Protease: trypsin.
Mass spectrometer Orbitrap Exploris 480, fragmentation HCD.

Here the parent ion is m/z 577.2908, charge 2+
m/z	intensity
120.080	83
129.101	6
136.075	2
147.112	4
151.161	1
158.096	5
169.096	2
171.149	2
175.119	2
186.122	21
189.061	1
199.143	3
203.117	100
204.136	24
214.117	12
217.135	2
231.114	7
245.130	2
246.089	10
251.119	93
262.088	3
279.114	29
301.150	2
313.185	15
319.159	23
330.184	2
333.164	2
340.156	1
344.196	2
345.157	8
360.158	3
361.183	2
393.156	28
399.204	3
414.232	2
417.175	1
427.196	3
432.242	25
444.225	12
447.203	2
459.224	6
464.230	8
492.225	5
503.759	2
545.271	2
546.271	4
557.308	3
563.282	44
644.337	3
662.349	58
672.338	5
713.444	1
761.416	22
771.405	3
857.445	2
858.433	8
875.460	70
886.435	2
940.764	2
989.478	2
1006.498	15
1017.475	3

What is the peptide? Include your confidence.
FMNVVMLDGK
Probability: 0.99

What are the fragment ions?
[(147.112, "y1"), (204.136, "y2"), (319.159, "y3"), (432.242, "y4"), (563.282, "y5"), (662.349, "y6"), (761.416, "y7"), (875.460, "y8"), (1006.498, "y9"), (279.114, "b2"), (393.156, "b3"), (492.225, "b4"), (129.101, "y1-H2O"), (186.122, "y2-H2O"), (301.150, "y3-H2O"), (414.232, "y4-H2O"), (545.271, "y5-H2O"), (644.337, "y6-H2O"), (857.445, "y8-H2O"), (858.433, "y8-NH3"), (989.478, "y9-NH3"), (251.119, "a2"), (464.230, "a4"), (171.149, "internal-VV-CO"), (199.143, "internal-VV"), (214.117, "internal-NV"), (217.135, "internal-ML-CO"), (231.114, "internal-VM"), (245.130, "internal-ML"), (246.089, "internal-MN"), (313.185, "internal-NVV"), (330.184, "internal-VVM"), (344.196, "internal-VML"), (345.157, "internal-MNV"), (360.158, "internal-MLD"), (417.175, "internal-MLDG"), (444.225, "internal-MNVV"), (459.224, "internal-VMLD"), (120.080, "imm(F)")]